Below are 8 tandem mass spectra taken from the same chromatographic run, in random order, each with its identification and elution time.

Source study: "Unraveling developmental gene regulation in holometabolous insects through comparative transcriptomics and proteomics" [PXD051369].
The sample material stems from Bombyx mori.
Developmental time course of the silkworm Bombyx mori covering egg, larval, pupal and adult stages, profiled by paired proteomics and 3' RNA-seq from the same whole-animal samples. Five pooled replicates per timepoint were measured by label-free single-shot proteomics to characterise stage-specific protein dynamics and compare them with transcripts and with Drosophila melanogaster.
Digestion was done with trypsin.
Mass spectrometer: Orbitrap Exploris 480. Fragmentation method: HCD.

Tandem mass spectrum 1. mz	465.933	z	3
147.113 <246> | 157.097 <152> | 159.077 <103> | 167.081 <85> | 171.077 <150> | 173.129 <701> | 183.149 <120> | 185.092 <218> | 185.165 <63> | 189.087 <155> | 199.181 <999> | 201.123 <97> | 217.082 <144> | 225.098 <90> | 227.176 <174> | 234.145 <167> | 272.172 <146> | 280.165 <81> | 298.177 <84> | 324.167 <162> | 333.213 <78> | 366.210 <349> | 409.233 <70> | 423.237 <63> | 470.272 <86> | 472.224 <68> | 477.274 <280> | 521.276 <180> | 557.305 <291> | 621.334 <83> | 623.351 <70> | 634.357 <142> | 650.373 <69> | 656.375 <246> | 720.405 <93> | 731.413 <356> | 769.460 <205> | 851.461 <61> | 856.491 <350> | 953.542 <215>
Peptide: LITDPSLVSHVSK
Assignment confidence: confident
Ion assignments: 147.113 y1; 234.145 y2; 333.213 y3; 470.272 y4; 557.305 y5; 656.375 y6; 769.460 y7; 856.491 y8; 953.542 y9; 477.274 y9²⁺; 227.176 b2; 199.181 a2; 157.097 int. PS-CO; 167.081 int. PS-H2O; 173.129 int. SL-CO; 185.092 int. PS; 189.087 int. TD-CO; 201.123 int. SL; 217.082 int. TD; 225.098 int. SH; 280.165 int. PSL-H2O; 298.177 int. PSL; 324.167 int. VSH; 423.237 int. VSHV; 621.334 int. PSLVSH
tR = 65.7 min

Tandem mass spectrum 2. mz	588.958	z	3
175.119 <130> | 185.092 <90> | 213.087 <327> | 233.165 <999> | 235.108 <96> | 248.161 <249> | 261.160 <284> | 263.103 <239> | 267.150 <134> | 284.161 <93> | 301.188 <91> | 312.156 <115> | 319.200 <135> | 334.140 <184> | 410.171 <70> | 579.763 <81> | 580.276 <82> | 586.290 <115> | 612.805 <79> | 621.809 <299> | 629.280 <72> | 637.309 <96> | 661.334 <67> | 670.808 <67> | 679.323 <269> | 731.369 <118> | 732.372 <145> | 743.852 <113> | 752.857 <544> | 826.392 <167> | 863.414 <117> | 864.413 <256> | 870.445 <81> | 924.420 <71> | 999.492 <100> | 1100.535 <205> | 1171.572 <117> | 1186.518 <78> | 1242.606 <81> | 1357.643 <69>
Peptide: LFFDAATEEREHATK
Assignment confidence: confident
Ion assignments: 248.161 y2; 319.200 y3; 870.445 y7; 999.492 y8; 1100.535 y9; 1171.572 y10; 586.290 y10²⁺; 1242.606 y11; 621.809 y11²⁺; 1357.643 y12; 679.323 y12²⁺; 752.857 y13²⁺; 826.392 y14²⁺; 261.160 b2; 301.188 y3-H2O; 612.805 y11-H2O²⁺; 670.808 y12-NH3²⁺; 743.852 y13-H2O²⁺; 233.165 a2; 235.108 int. FD-CO; 263.103 int. FD; 334.140 int. FDA; 410.171 int. FFD
tR = 61.7 min

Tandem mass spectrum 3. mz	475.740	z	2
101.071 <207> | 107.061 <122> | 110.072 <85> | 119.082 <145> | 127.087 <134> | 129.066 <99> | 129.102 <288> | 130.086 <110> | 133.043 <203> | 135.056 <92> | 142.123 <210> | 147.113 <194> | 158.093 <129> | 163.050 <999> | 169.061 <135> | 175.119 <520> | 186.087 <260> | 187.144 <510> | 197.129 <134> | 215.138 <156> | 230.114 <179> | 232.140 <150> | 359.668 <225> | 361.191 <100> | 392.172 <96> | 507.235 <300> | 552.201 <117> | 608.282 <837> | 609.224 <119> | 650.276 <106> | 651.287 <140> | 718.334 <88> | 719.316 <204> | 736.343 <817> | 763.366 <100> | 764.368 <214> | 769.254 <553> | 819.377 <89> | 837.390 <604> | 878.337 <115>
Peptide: ITQTSNMR
Assignment confidence: confident
Ion assignments: 175.119 y1; 507.235 y4; 608.282 y5; 736.343 y6; 837.390 y7; 215.138 b2; 158.093 y1-NH3; 718.334 y6-H2O; 719.316 y6-NH3; 359.668 y6-H2O²⁺; 819.377 y7-H2O; 197.129 b2-H2O; 187.144 a2; 230.114 int. TQ; 101.071 immonium Q
tR = 22.4 min

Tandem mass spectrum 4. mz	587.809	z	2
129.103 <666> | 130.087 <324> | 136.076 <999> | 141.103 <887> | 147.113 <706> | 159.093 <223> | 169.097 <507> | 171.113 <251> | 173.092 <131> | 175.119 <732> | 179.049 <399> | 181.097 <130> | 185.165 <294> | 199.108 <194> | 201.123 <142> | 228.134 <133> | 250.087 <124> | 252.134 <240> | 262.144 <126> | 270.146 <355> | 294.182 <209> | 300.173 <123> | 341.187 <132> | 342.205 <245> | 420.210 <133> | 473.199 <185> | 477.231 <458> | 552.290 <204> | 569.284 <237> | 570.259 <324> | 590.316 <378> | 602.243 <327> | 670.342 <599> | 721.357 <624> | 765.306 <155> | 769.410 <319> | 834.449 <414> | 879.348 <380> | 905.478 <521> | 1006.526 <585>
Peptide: APTALMLGSADK
Assignment confidence: confident
Ion assignments: 147.113 y1; 262.144 y2; 420.210 y4; 477.231 y5; 590.316 y6; 721.357 y7; 834.449 y8; 905.478 y9; 1006.526 y10; 552.290 y11²⁺; 169.097 b2; 270.146 b3; 341.187 b4; 129.103 y1-H2O; 130.087 y1-NH3; 252.134 b3-H2O; 141.103 a2; 171.113 int. LG; 173.092 int. TA; 181.097 int. PT-H2O; 199.108 int. PT
tR = 68.0 min

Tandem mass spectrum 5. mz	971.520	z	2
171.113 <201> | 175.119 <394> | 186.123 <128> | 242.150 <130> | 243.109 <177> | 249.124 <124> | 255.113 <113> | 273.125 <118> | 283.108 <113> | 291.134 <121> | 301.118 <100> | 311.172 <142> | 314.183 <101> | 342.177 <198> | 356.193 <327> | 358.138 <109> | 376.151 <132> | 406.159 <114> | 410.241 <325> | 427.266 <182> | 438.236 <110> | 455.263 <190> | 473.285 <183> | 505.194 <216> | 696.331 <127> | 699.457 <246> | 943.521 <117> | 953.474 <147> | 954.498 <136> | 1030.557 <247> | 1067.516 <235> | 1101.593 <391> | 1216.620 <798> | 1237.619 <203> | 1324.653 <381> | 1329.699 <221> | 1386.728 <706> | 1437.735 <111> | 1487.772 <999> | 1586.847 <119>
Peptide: LGANVTGIDASEDLINLAR
Assignment confidence: confident
Ion assignments: 175.119 y1; 473.285 y4; 699.457 y6; 943.521 y8; 1030.557 y9; 1101.593 y10; 1216.620 y11; 1329.699 y12; 1386.728 y13; 1487.772 y14; 1586.847 y15; 171.113 b2; 242.150 b3; 356.193 b4; 455.263 b5; 438.236 b5-NH3; 427.266 a5; 243.109 int. GAN; 342.177 int. GANV
tR = 106.0 min

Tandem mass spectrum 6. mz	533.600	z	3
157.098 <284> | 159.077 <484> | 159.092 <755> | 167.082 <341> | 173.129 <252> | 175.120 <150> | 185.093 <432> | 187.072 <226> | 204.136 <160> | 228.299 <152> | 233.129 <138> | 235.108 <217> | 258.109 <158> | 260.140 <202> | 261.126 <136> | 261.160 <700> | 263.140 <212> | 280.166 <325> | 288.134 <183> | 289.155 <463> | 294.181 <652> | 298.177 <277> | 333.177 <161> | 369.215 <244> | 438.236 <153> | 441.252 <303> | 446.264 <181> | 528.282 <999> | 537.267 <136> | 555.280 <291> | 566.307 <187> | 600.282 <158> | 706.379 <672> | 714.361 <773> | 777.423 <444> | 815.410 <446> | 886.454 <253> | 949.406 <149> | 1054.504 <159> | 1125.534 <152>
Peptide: SAPSLAGEATWSFFK
Assignment confidence: confident
Ion assignments: 294.181 y2; 441.252 y3; 528.282 y4; 714.361 y5; 815.410 y6; 886.454 y7; 159.077 b2; 1054.504 y9-H2O; 1125.534 y10-H2O; 438.236 b5-H2O; 157.098 int. PS-CO; 167.082 int. PS-H2O; 185.093 int. PS; 187.072 int. GE; 235.108 int. SF; 258.109 int. AGE; 260.140 int. TW-CO; 280.166 int. PSL-H2O; 288.134 int. TW; 298.177 int. PSL; 369.215 int. APSL; 555.280 int. PSLAGE; 159.092 immonium W
tR = 106.7 min

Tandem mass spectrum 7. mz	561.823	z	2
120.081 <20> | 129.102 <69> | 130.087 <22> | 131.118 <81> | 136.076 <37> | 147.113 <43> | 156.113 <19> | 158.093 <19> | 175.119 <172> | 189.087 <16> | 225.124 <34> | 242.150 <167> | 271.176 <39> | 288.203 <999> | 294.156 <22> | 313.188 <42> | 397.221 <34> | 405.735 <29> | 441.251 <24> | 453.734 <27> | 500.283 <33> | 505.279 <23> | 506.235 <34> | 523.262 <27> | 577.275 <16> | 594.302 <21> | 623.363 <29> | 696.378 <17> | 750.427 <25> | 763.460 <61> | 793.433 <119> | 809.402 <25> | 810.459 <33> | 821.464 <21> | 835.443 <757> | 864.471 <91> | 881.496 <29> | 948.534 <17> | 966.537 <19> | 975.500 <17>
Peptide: LQAPGRPDLR
Assignment confidence: confident
Ion assignments: 175.119 y1; 288.203 y2; 500.283 y4; 810.459 y7; 405.735 y7²⁺; 881.496 y8; 441.251 y8²⁺; 505.279 y9²⁺; 242.150 b2; 313.188 b3; 623.363 b6; 835.443 b8; 948.534 b9; 158.093 y1-NH3; 271.176 y2-NH3; 696.378 y6-NH3; 793.433 y7-NH3; 397.221 y7-NH3²⁺; 864.471 y8-NH3; 225.124 b2-NH3; 523.262 int. PGRPD
tR = 45.4 min

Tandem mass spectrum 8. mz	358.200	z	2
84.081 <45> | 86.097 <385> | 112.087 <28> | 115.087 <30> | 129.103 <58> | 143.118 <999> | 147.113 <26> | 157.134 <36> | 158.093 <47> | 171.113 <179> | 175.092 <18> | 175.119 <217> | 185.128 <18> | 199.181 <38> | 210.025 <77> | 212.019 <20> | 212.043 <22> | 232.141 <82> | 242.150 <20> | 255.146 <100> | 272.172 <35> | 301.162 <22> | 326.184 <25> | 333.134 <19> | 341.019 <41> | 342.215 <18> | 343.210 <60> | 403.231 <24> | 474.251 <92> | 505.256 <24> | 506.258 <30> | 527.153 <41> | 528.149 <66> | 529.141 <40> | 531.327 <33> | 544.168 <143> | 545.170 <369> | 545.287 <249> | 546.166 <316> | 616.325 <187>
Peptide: VAAMAPR
Assignment confidence: confident
Ion assignments: 175.119 y1; 272.172 y2; 343.210 y3; 474.251 y4; 545.287 y5; 616.325 y6; 171.113 b2; 242.150 b3; 158.093 y1-NH3; 255.146 y2-NH3; 326.184 y3-NH3; 143.118 a2; 112.087 immonium R-NH3
tR = 30.4 min